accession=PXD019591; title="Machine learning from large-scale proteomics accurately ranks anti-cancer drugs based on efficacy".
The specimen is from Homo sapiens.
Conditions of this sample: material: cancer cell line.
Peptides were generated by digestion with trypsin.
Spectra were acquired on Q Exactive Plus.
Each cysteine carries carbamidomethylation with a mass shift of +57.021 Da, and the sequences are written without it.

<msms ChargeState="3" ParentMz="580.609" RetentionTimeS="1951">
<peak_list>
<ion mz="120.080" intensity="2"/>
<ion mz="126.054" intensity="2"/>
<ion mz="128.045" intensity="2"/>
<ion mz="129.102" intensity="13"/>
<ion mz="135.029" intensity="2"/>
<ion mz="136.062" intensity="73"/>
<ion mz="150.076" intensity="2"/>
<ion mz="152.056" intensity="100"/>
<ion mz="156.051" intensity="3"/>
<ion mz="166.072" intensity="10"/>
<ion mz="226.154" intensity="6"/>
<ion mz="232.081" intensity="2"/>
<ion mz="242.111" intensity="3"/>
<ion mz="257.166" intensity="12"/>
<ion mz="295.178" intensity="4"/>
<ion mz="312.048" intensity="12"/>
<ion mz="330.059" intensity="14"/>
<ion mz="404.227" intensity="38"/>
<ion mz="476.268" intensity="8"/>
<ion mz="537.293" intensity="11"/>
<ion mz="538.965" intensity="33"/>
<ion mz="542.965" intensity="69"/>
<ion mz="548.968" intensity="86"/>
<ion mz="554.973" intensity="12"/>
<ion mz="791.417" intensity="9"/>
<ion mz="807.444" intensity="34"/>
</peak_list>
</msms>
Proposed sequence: unidentified
Neutral mass: 1738.805 Da